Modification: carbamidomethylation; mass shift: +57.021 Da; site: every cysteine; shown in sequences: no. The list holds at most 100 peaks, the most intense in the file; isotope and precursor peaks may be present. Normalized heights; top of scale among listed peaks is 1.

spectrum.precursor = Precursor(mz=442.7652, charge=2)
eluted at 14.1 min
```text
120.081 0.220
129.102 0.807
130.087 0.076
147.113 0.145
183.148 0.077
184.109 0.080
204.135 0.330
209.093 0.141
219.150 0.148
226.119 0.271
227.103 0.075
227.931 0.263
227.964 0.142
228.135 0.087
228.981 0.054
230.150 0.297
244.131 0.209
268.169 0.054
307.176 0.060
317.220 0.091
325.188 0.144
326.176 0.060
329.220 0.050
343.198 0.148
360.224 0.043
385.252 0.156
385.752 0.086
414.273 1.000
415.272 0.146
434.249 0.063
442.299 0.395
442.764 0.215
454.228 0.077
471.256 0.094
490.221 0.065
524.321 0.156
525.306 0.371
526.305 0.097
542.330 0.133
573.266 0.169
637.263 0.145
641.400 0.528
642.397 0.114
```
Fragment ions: 414.27 -> y4, 129.10 -> y1-H2O, 641.40 -> y6, 525.31 -> y5-NH3, 204.14 -> y2, 226.12 -> b2-H2O, 442.76 -> precursor^2, 244.13 -> b2, 385.25 -> y7^2, 343.20 -> b3, 415.27 -> y4 M+1, 147.11 -> y1, 325.19 -> b3-H2O, 542.33 -> y5, 642.40 -> y6 M+1, 526.31 -> y5-NH3 M+1, 471.26 -> b4, 317.22 -> y3, 228.14 -> int(VQ), 385.75 -> y7^2 M+1, 454.23 -> b4-NH3, 130.09 -> y1-NH3, 227.10 -> b2-NH3, 434.25 -> precursor-NH3^2, 326.18 -> b3-NH3, 268.17 -> int(PLG)
ID: DKVQPLGK, probability 99%
Theoretical neutral mass: 883.5127 Da; Explained intensity: 69%; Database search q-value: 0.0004; Protein: Apolipoprotein A-I (Apoa1, G5BQH5); Protein's organism: Heterocephalus glaber

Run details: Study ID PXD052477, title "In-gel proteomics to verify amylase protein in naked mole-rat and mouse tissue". The study's record names Mus musculus and Heterocephalus glaber. The sample: extract: in-gel tryptic digest. The proteins were cleaved with trypsin. MS/MS on Orbitrap Exploris 480, fragmentation by HCD.